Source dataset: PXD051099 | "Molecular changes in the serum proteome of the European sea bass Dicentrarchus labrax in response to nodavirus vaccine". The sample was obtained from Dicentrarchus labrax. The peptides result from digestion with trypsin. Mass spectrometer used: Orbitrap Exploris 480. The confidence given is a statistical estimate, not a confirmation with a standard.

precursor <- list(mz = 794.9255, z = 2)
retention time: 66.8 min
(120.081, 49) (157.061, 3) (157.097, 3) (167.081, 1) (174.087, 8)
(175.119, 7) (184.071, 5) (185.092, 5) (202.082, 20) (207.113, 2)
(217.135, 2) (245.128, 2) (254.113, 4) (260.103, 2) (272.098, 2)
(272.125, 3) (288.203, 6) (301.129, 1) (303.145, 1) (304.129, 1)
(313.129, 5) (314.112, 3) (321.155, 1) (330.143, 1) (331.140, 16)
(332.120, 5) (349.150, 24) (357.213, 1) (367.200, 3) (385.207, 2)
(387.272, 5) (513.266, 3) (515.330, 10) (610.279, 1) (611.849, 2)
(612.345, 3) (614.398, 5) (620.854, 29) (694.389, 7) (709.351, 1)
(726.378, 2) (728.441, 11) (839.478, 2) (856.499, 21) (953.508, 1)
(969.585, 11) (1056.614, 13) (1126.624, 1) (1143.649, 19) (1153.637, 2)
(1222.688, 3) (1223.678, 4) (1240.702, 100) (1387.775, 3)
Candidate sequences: {"NSFPSSLQNVQVLR": "confident"}
Modifications: none
Chemical formula: C69H113N21O22
Theoretical neutral mass: 1587.8369 Da
Precursor mass error: -0.3 ppm
Explained intensity: 93%
Cleavages seen: 12 of 13
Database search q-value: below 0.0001
Protein: Complement C3 (LOC127354389, A0A8C4HN87)
Protein positions: 285-298
Observed mass: 1587.836 Da
What each peak is: 120.081: Imm-F, 157.097: PS-CO internal, 167.081: PS-H2O internal, 174.087: a2, 175.119: y1, 184.071: b2-H2O, 185.092: PS internal, 202.082: b2, 217.135: FP-CO internal, 245.128: FP internal, 254.113: PSS-H2O internal, 272.125: PSS internal, 288.203: y2, 321.155: a3, 331.140: b3-H2O, 332.120: b3-NH3, 349.150: b3, 385.207: PSSL internal, 387.272: y3, 513.266: PSSLQ internal, 515.330: y4, 611.849: y11-H2O++, 612.345: y11-NH3++, 614.398: y5, 620.854: y11++, 694.389: y12++, 728.441: y6, 839.478: y7-NH3, 856.499: y7, 969.585: y8, 1056.614: y9, 1126.624: y10-NH3, 1143.649: y10, 1222.688: y11-H2O, 1223.678: y11-NH3, 1240.702: y11, 1387.775: y12